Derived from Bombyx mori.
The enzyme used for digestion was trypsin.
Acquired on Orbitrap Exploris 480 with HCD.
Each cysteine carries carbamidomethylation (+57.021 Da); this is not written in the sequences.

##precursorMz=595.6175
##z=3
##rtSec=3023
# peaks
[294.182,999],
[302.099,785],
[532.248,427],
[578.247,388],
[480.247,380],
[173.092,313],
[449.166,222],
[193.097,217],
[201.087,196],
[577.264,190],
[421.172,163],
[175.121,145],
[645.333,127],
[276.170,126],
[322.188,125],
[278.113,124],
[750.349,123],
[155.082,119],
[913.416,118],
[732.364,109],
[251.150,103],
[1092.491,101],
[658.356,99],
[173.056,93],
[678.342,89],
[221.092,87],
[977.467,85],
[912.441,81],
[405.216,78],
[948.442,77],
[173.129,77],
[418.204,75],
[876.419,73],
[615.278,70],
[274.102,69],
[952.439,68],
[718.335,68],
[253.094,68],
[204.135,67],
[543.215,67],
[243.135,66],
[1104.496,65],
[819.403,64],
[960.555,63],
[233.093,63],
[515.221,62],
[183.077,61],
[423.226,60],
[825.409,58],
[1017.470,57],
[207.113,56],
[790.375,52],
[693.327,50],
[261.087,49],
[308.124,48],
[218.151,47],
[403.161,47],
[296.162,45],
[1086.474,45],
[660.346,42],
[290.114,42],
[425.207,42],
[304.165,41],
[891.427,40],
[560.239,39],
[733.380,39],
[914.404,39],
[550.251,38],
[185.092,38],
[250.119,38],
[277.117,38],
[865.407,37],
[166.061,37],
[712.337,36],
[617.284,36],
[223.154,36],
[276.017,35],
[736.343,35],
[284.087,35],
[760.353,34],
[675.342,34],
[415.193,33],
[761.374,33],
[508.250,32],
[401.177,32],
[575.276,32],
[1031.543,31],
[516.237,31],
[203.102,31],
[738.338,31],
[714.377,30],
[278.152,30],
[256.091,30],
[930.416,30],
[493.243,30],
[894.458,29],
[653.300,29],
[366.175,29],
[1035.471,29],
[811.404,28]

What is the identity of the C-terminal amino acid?
R (arginine).

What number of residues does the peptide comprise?
16 amino acid residues.

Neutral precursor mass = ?
The neutral mass is 1783.831 Da, from (m/z − 1.00728) × 3.

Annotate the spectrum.
175.12: y1+, 304.17: y2+, 418.20: y3+, 532.25: y4+, 645.33: y5+, 732.36: y6+, 819.40: y7+, 876.42: y8+, 977.47: y9+, 1092.49: y10+, 615.28: y11++, 736.34: y13++, 201.09: b2+, 401.18: y3-NH3+, 515.22: y4-NH3+, 183.08: b2-H2O+, 296.16: b3-H2O+, 425.21: b4-H2O+, 675.34: b6-H2O+, 790.38: b7-H2O+, 891.43: b8-H2O+, 948.44: b9-H2O+, 1035.47: b10-H2O+, 173.09: a2+, 256.09: int DTG-H2O, 274.10: int DTG, 366.18: int LHD

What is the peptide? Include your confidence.
* EALELHDTGSSINNER: 0.99